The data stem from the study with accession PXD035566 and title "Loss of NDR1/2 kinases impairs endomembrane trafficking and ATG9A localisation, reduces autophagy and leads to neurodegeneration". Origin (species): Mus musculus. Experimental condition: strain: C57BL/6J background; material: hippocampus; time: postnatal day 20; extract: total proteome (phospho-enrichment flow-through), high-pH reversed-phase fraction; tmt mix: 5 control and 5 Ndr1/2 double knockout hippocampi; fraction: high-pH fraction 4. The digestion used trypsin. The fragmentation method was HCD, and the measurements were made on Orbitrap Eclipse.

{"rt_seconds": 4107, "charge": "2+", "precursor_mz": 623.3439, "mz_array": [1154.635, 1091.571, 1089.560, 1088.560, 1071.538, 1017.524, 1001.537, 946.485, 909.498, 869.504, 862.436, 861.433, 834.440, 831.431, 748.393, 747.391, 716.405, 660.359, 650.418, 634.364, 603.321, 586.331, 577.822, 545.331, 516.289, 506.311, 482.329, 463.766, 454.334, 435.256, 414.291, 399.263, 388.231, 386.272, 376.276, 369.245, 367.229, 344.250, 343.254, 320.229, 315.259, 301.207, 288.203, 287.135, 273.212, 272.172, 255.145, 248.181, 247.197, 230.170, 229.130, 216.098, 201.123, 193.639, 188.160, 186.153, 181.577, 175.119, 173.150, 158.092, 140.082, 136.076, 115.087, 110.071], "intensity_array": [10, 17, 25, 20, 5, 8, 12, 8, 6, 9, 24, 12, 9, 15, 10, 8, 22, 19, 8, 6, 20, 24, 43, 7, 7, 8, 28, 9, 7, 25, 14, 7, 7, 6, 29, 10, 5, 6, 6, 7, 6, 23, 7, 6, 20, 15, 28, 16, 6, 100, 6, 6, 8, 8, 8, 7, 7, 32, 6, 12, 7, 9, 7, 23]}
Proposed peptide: (+229.16)-ALMDSNLPR (confident)
Modifications: a TMT 6/10/11-plex tag on the N-terminus; Formula: C50[13C]4H93N14[15N]O16S; Intensity explained: 35%; Bond coverage: 8 of 8; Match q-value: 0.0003; Taxon: Mus musculus; Residues the ladder does not order: none
Assigned peaks: y1-NH3 158.092; y1 175.119; whole tag 230.170; y2-NH3 255.145; y2 272.172; a1 273.212; b1 301.207; b2 414.291; b3 545.331; y5 586.331; b4 660.359; b5 747.391; b6 861.433